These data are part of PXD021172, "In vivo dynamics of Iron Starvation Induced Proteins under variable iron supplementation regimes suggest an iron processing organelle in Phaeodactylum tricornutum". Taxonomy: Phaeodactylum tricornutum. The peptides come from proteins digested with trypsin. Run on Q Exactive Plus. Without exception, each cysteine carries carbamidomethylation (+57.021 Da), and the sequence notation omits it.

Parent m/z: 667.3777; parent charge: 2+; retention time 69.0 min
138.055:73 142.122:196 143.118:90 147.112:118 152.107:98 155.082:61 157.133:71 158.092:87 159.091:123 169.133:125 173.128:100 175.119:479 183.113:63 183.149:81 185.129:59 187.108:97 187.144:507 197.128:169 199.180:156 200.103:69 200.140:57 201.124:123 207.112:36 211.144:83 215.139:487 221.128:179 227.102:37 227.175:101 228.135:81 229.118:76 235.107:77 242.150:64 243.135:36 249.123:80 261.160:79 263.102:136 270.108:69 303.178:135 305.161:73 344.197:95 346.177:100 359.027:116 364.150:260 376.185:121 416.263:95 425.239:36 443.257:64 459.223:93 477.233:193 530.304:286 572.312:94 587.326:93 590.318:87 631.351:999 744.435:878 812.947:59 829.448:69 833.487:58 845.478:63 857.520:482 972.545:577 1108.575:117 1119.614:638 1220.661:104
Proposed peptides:
#1 LTFDLLTNLQR | 99%
Monoisotopic mass: 1332.7402 Da
Share of listed intensity explained: 75%
Backbone bonds with an ion: 10 of 10
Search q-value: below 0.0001
Source protein: Electron transfer flavoprotein-ubiquinone oxidoreductase (PHATRDRAFT_42245, B7G8C3)
Protein's organism: Phaeodactylum tricornutum
Stretches of unproven order: none
Annotated peaks: 158.09 = y1-NH3 | 175.12 = y1 | 187.14 = a2 | 197.13 = b2-H2O | 199.18 = int. LL-CO | 200.14 = int. NL-CO | 201.12 = int. DL-CO | 215.14 = b2 | 221.13 = int. TF-CO | 227.18 = int. LL | 228.14 = int. NL | 229.12 = int. DL | 235.11 = int. FD-CO | 242.15 = int. LQ | 249.12 = int. TF | 263.10 = int. FD | 303.18 = y2 | 344.20 = b3-H2O | 364.15 = int. TFD | 376.19 = int. FDL | 416.26 = y3 | 459.22 = b4-H2O | 477.23 = b4 | 530.30 = y4 | 572.31 = b5-H2O | 590.32 = b5 | 631.35 = y5 | 744.44 = y6 | 857.52 = y7 | 972.55 = y8 | 1119.61 = y9 | 1220.66 = y10